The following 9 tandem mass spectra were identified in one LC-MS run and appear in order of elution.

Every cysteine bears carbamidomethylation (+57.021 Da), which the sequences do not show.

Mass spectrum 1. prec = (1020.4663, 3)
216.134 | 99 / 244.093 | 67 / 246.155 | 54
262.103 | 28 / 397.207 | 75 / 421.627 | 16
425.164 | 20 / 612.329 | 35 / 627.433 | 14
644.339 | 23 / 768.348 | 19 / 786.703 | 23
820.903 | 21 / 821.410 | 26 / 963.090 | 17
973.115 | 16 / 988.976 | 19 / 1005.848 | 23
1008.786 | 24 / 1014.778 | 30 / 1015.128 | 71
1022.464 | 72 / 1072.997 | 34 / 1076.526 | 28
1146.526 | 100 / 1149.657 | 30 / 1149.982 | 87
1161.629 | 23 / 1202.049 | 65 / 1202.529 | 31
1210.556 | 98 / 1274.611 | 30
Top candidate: SSSYSKQFTSSTSYNRGDSTFESKSYK (0.90)
Elemental formula: C131H195N35O50
Calculated mass: 3058.3792 Da
From protein: Fibrinogen alpha chain (FGA, P02671)
Order not fixed by the main ion series: S10-D18, S19-E22, S23-K24, S25-K27
Peak annotations:
  397.21 y3
  612.33 y5
  1076.53 y9
  1022.46 y18++
  1073.00 y19++
  1146.53 y20++
  1210.56 y21++
  1274.61 y22++
  262.10 b3
  425.16 b4
  768.35 b7
  1202.05 y21-NH3++
  244.09 b3-H2O
  1014.78 p-NH3+++
  216.13 SK internal

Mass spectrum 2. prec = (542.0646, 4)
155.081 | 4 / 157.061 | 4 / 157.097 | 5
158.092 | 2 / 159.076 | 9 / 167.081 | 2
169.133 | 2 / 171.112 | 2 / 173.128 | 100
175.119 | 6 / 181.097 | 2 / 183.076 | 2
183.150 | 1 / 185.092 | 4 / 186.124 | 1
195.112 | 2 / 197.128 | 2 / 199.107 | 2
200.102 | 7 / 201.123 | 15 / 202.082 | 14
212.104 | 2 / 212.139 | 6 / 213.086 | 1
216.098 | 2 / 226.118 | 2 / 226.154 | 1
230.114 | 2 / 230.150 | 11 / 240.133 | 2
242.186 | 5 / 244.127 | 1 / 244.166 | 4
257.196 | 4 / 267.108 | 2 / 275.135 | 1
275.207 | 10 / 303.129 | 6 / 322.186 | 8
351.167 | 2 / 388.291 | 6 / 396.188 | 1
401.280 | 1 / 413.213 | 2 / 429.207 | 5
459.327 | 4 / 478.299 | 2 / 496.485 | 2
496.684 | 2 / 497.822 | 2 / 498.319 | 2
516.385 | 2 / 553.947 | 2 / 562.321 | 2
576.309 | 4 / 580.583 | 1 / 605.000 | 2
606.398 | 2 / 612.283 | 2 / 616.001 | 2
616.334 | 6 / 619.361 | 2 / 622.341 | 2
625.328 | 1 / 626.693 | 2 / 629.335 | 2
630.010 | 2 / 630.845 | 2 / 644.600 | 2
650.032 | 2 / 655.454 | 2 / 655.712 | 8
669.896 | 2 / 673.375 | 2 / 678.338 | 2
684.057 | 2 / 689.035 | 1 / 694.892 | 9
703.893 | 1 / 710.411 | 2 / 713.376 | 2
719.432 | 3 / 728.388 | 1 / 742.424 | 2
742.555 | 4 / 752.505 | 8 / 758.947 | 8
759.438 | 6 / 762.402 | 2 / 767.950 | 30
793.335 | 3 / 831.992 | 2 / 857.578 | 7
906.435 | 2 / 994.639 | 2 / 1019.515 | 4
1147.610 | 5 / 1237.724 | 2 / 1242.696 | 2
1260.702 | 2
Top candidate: SLSNTKPTVNEHDLLKLKK (0.99)
Elemental formula: C95H165N27O30
Calculated mass: 2164.2216 Da
From protein: Vacuolar protein sorting-associated protein 4B (VPS4B, O75351)
Order not fixed by the main ion series: S1-L2, N4-T5, T8-V9, N10-E11
Peak annotations:
  275.21 y2
  388.29 y3
  516.39 y4
  742.56 y6
  857.58 y7
  994.64 y8
  497.82 y8++
  1237.72 y10
  619.36 y10++
  767.95 y13++
  831.99 y14++
  626.69 y16+++
  655.71 y17+++
  201.12 b2
  728.39 b7
  257.20 y2-H2O
  710.41 y12-H2O++
  758.95 y13-H2O++
  759.44 y13-NH3++
  173.13 a2
  171.11 PT-CO internal
  181.10 PT-H2O internal
  199.11 PT internal
  202.08 SN internal
  212.14 TK-H2O internal
  216.10 NT internal
  226.15 KP internal
  230.15 TK internal
  242.19 LK internal
  267.11 EH internal
  303.13 SNT internal

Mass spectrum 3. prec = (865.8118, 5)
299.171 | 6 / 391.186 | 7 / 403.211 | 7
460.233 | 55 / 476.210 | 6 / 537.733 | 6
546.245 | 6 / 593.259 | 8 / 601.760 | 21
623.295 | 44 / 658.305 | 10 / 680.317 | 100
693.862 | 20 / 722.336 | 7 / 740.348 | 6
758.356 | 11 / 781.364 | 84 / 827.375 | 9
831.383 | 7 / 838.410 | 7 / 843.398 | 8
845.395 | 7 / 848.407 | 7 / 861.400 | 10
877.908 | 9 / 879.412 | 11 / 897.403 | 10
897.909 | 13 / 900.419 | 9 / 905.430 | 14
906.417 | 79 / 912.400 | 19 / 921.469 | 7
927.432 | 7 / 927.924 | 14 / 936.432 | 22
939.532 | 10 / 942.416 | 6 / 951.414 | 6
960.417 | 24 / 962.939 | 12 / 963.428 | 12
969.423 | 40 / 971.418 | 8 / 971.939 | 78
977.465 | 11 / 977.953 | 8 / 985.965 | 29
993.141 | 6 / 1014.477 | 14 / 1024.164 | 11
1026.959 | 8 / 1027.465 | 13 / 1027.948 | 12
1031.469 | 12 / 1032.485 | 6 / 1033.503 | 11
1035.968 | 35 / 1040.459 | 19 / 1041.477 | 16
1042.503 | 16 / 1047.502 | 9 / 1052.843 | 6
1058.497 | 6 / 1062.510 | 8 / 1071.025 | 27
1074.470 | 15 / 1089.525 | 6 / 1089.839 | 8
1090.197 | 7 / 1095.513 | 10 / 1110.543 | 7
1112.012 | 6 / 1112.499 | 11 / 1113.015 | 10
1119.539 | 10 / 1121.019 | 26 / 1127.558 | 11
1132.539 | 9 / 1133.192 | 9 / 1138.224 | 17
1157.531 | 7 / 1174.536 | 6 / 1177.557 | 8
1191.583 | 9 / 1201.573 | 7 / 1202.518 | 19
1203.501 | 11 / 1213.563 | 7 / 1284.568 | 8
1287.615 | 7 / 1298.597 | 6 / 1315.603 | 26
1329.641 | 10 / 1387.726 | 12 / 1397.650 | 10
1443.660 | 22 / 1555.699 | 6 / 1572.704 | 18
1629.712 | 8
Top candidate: ENPRNFSDNQLQEGKNVIGLQMGTNRGASQAGMTGYGMPR via the M+1 peak (0.90)
Elemental formula: C178H287N59O61S3
Calculated mass: 4323.0332 Da
From protein: Transgelin-2 (TAGLN2, P37802)
Order not fixed by the main ion series: E1-F6, N25-S29, M38-R40
Peak annotations:
  403.21 y3
  460.23 y4
  623.30 y5
  680.32 y6
  781.36 y7
  391.19 y7++
  912.40 y8
  969.42 y9
  1040.46 y10
  827.38 y16++
  877.91 y17++
  906.42 y18++
  971.94 y19++
  1035.97 y20++
  1121.02 y22++
  1177.56 y23++
  758.36 b6
  845.40 b7
  960.42 b8
  1074.47 b9
  537.73 b9++
  1202.52 b10
  601.76 b10++
  1315.60 b11
  658.31 b11++
  1443.66 b12
  722.34 b12++
  1572.70 b13
  1629.71 b14
  879.41 b15++
  936.43 b16++
  985.97 b17++
  1042.50 b18++
  1071.03 b19++
  1127.56 b20++
  1191.58 b21++
  838.41 b22+++
  1052.84 b29+++
  1095.51 b30+++
  1138.22 b32+++
  951.41 y9-H2O
  476.21 y9-H2O++
  897.40 y18-H2O++
  897.91 y18-NH3++
  962.94 y19-H2O++
  963.43 y19-NH3++
  1026.96 y20-H2O++
  1027.47 y20-NH3++
  1112.01 y22-H2O++
  1112.50 y22-NH3++
  740.35 b6-H2O
  942.42 b8-H2O
  927.43 b16-H2O++
  927.92 b16-NH3++
  977.47 b17-NH3++
  1033.50 b18-H2O++
  1062.51 b19-NH3++
  299.17 GLQ internal

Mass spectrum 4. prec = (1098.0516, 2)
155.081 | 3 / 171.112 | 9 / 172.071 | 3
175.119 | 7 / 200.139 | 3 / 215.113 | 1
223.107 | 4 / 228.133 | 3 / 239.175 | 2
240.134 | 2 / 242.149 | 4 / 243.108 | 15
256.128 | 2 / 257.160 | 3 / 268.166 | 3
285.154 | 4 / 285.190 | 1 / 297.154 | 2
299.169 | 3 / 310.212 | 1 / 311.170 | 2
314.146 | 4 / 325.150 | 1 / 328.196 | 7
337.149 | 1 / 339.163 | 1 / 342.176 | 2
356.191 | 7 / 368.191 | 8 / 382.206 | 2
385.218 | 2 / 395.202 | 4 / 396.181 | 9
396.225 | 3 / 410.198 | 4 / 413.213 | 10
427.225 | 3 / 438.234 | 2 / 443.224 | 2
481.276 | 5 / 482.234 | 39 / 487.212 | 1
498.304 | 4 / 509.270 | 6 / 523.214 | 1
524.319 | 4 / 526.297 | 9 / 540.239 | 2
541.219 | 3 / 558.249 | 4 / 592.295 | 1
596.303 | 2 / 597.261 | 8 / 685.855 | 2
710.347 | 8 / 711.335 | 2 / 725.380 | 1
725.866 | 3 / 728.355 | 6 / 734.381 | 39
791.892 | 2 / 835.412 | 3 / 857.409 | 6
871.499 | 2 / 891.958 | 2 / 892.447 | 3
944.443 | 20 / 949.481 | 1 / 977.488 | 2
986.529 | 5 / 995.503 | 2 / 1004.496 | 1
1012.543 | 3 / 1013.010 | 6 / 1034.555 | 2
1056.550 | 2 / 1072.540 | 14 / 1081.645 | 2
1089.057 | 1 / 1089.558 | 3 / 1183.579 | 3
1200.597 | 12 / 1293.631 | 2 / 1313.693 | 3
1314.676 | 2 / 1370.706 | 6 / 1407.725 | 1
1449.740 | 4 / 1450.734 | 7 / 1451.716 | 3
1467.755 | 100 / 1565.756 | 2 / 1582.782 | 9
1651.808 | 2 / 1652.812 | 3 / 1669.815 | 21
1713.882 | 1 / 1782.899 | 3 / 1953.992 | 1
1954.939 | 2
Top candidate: AVAGNISDPGLQKSFLDSGYR (0.99)
Elemental formula: C96H151N27O32
Calculated mass: 2194.1018 Da
From protein: Vinculin (VCL, P18206)
Order not fixed by the main ion series: A1-V2, G19-Y20
Peak annotations:
  175.12 y1
  395.20 y3
  482.23 y4
  597.26 y5
  710.35 y6
  857.41 y7
  944.44 y8
  1072.54 y9
  1200.60 y10
  1313.69 y11
  1370.71 y12
  685.86 y12++
  1467.76 y13
  734.38 y13++
  1582.78 y14
  791.89 y14++
  1669.82 y15
  835.41 y15++
  1782.90 y16
  891.96 y16++
  977.49 y18++
  1013.01 y19++
  171.11 b2
  242.15 b3
  299.17 b4
  413.21 b5
  526.30 b6
  728.36 b8
  995.50 b11
  1713.88 b17
  1183.58 y10-NH3
  592.30 y10-NH3++
  1449.74 y13-H2O
  1450.73 y13-NH3
  725.38 y13-H2O++
  725.87 y13-NH3++
  1565.76 y14-NH3
  1651.81 y15-H2O
  1004.50 y19-NH3++
  509.27 b6-NH3
  596.30 b7-NH3
  711.34 b8-NH3
  892.45 b18-NH3++
  385.22 a5
  498.30 a6
  1089.06 p-H2O++
  155.08 PG internal
  172.07 GN internal
  200.14 NI-CO internal
  228.13 NI internal
  243.11 AGN internal
  257.16 QK internal
  268.17 PGL internal
  285.15 GNI internal
  342.18 VAGN internal
  356.19 AGNI internal
  396.23 PGLQ internal
  524.32 PGLQK internal
  1089.56 p-H2O++ 13C
  1652.81 y15-H2O 13C

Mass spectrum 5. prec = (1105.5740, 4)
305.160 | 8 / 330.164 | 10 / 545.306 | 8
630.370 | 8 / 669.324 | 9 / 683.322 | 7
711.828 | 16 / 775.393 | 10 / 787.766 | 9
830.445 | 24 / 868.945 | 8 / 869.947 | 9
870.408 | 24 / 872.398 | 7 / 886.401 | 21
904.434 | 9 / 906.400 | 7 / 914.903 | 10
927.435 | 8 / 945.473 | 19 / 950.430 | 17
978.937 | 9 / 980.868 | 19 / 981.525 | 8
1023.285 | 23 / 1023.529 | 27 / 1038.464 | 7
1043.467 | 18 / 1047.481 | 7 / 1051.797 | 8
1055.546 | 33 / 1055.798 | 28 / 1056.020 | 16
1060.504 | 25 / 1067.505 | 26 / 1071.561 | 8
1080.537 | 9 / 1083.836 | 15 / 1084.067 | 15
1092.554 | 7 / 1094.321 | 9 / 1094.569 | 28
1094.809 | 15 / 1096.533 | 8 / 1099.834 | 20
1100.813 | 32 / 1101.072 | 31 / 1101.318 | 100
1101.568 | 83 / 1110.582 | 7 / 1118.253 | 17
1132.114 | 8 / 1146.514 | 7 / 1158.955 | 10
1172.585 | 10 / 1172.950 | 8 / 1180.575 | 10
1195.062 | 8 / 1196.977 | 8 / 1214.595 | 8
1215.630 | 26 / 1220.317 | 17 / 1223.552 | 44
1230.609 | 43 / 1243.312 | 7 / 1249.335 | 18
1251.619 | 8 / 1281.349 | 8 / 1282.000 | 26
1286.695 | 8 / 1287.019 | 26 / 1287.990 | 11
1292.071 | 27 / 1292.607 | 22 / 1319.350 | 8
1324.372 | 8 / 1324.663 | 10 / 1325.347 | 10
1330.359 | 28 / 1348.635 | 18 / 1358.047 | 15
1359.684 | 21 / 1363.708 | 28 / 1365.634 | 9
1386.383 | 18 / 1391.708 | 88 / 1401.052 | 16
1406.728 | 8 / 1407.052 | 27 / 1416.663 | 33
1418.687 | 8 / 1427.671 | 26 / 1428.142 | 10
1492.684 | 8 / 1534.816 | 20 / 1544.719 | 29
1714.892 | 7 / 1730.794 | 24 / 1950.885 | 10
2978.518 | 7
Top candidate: SLETENSALQLQVTEREEVRGRELTGLKALYETELADAR via the M+1 peak (0.85); else none of these (0.15)
Elemental formula: C187H313N55O68
Calculated mass: 4417.2725 Da
From protein: Lamin-B1 (LMNB1, P20700)
Order not fixed by the main ion series: S1-L2, T4-E5, N6-E18, V19-K28, T33-E34, L35-D37, A38-R39
Peak annotations:
  545.31 y5
  775.39 y7
  904.43 y8
  1067.51 y9
  1180.58 y10
  1251.62 y11
  787.77 y21+++
  1287.02 y34+++
  1363.71 y36+++
  1406.73 y37+++
  330.16 b3
  1391.71 b37+++
  927.44 b9-H2O
  1100.81 p-H2O++++
  1101.07 p-NH3++++
  1101.32 p-NH3++++ 13C
  1101.57 p-NH3++++ 13C2
  1407.05 y37+++ 13C

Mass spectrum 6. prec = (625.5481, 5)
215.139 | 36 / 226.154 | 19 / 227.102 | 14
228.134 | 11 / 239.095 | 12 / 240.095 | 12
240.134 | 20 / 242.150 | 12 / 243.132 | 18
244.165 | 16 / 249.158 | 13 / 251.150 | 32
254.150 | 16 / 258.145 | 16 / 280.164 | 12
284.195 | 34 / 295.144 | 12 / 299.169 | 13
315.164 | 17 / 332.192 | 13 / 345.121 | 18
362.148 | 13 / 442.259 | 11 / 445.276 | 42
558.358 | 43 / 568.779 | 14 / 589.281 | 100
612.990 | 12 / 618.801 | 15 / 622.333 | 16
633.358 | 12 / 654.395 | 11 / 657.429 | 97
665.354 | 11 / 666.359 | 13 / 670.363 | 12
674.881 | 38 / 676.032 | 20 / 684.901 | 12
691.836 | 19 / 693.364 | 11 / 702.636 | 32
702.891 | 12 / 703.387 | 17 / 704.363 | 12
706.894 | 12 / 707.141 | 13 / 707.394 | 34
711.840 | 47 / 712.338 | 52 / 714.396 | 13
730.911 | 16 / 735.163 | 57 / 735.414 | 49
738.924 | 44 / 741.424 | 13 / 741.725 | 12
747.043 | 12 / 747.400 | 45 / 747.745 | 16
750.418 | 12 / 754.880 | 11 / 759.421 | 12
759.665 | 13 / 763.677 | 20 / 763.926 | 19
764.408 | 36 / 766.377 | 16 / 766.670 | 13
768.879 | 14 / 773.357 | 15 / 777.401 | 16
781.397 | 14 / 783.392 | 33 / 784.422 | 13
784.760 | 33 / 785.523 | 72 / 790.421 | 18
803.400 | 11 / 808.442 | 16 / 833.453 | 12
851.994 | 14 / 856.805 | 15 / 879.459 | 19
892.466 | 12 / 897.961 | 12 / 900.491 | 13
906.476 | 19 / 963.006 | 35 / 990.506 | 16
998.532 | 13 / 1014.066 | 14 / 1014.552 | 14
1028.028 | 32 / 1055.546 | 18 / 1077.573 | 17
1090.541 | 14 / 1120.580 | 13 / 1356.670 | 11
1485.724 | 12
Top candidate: ANLEKAKQTLENERGELANEVKVLLQGK via the M+1 peak (0.90)
Elemental formula: C134H232N40O45
Calculated mass: 3121.7095 Da
From protein: Myosin-9 (MYH9, P35579)
Order not fixed by the main ion series: A1-L3, E4-Q8, T9-L10, E11-E16, Q26-K28
Peak annotations:
  332.19 y3
  445.28 y4
  558.36 y5
  657.43 y6
  785.52 y7
  676.03 y18+++
  747.40 y20+++
  299.17 b3
  442.26 b8++
  906.48 b16++
  963.01 b17++
  998.53 b18++
  1055.55 b19++
  747.04 b20+++
  315.16 y3-NH3
  897.96 b16-NH3++

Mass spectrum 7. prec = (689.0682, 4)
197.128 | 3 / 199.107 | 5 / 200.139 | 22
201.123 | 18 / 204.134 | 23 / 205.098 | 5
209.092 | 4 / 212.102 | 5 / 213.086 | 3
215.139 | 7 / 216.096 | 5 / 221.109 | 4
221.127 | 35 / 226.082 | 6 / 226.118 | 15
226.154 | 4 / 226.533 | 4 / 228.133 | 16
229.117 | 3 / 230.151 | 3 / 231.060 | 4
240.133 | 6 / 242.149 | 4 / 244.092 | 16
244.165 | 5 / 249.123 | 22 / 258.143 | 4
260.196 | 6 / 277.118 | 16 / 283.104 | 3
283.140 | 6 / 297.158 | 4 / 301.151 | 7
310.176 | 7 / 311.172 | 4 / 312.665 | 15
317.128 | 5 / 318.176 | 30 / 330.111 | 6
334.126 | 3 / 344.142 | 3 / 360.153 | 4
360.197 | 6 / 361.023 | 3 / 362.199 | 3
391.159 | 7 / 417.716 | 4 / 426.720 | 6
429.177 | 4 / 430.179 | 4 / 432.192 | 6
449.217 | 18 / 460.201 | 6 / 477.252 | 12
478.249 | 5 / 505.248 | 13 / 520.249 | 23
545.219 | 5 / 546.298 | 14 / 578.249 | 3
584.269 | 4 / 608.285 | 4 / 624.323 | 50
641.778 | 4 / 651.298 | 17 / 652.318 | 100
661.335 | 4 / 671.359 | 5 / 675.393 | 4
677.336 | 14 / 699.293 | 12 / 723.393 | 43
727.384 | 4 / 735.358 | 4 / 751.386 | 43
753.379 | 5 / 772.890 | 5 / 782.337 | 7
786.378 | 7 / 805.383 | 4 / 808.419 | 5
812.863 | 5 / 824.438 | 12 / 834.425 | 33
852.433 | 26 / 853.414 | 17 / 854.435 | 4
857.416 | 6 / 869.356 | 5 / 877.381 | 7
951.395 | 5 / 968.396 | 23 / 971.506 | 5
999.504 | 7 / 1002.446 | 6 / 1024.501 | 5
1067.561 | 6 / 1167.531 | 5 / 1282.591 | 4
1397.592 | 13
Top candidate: SRGFGFVTFENIDDAKDAMMAMNGK via the M+1 peak (0.90)
Elemental formula: C118H182N32O38S3
Calculated mass: 2751.2455 Da
From protein: Cold-inducible RNA-binding protein (CIRBP, Q14011)
Order not fixed by the main ion series: S1-G5, N11-I12, A15-K16, D17-A18, G24-K25
Peak annotations:
  204.13 y2
  318.18 y3
  449.22 y4
  520.25 y5
  651.30 y6
  782.34 y7
  968.40 y9
  1167.53 y11
  584.27 y11++
  641.78 y12++
  1397.59 y13
  699.29 y13++
  812.86 y15++
  877.38 y16++
  505.25 b5
  652.32 b6
  751.39 b7
  852.43 b8
  426.72 b8++
  999.50 b9
  301.15 y3-NH3
  432.19 y4-NH3
  834.43 b8-H2O
  417.72 b8-H2O++
  477.25 a5
  624.32 a6
  723.39 a7
  824.44 a8
  971.51 a9
  200.14 AK internal
  201.12 VT internal
  205.10 GF internal
  216.10 EN-CO internal
  221.13 TF-CO internal
  226.08 EN-H2O internal
  228.13 NI internal
  229.12 ID internal
  231.06 DD internal
  244.09 EN internal
  249.12 TF internal
  277.12 FE internal
  317.13 AMN internal
  334.13 AMM internal
  344.14 IDD internal
  391.16 FEN internal

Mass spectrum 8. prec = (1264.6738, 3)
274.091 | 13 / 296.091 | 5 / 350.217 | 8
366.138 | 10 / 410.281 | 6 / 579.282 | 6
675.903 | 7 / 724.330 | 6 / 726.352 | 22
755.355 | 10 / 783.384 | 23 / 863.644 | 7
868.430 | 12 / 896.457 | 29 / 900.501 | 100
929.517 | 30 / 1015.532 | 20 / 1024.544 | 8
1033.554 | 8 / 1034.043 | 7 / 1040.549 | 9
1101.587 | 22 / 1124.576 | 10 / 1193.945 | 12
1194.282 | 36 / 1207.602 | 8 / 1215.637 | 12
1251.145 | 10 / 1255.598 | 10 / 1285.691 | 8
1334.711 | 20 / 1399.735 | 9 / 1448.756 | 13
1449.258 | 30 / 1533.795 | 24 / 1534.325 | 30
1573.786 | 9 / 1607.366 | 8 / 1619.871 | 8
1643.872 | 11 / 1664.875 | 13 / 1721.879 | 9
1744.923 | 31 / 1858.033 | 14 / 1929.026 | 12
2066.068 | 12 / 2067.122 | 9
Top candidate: VIHDNFGIVEGLMTTVHAITATQKTVDGPSGKLWR (0.90)
Elemental formula: C169H271N47O50S
Calculated mass: 3790.9829 Da
From protein: Glyceraldehyde-3-phosphate dehydrogenase (GAPDH, P04406)
Order not fixed by the main ion series: V1-I2, D4-N5, V9-E10, G11-V16, A21-K24, T25-V26, G28-R35
Peak annotations:
  900.50 y8
  1015.53 y9
  1215.64 y11
  1643.87 y15
  1744.92 y16
  1858.03 y17
  929.52 y17++
  1929.03 y18
  2066.07 y19
  1033.55 y19++
  1334.71 y25++
  1448.76 y27++
  1533.80 y29++
  1607.37 y30++
  1721.88 y32++
  1193.95 y33+++
  350.22 b3
  579.28 b5
  726.35 b6
  783.38 b7
  896.46 b8
  1124.58 b10
  1024.54 b19++
  755.36 b14-NH3++
  1101.59 b21-H2O++
  1194.28 y33+++ 13C
  1449.26 y27++ 13C

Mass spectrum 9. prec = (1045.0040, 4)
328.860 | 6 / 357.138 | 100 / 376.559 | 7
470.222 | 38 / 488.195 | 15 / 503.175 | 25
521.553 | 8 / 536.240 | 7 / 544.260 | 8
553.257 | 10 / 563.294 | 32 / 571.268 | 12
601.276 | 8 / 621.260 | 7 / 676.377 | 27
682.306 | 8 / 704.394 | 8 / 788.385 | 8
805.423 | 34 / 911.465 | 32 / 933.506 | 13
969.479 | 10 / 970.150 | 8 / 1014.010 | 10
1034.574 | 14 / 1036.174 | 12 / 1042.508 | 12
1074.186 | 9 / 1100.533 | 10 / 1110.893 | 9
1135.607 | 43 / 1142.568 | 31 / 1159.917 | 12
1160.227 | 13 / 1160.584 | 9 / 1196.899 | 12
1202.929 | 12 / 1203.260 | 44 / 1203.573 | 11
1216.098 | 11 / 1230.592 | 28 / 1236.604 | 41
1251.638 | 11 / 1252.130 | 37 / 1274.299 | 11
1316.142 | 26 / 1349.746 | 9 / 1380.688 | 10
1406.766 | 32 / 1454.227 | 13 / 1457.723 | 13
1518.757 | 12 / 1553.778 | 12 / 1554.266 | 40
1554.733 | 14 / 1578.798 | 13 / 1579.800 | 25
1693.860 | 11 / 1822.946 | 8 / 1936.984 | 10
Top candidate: [Carbamyl]-ADQLTEEQIAEFKEAFSLFDKDGDGTITTKELGTVMR (0.90)
Elemental formula: C181H286N46O65S
Calculated mass: 4176.0209 Da
Order not fixed by the main ion series: A1-I9, A10-E11, F12-K13, S17-L18, G23-D24, T26-I27, G33-R37
Peak annotations:
  563.29 y5
  676.38 y6
  805.42 y7
  933.51 y8
  1034.57 y9
  1135.61 y10
  1349.75 y12
  1406.77 y13
  1578.80 y15
  1693.86 y16
  911.47 y17++
  1936.98 y18
  1042.51 y19++
  1142.57 y21++
  1216.10 y22++
  1251.64 y23++
  1316.14 y24++
  969.48 y26+++
  1553.78 y28++
  1036.17 y28+++
  788.39 y7-NH3
  488.20 TEEQ internal
  1554.27 y28++ 13C
  1579.80 y15 13C

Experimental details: The biological material was derived from Homo sapiens. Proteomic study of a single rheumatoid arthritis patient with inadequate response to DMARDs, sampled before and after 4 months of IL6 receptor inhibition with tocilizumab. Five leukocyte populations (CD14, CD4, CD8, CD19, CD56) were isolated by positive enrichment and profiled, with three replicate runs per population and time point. enzyme=trypsin. MS2 fragmentation method: HCD.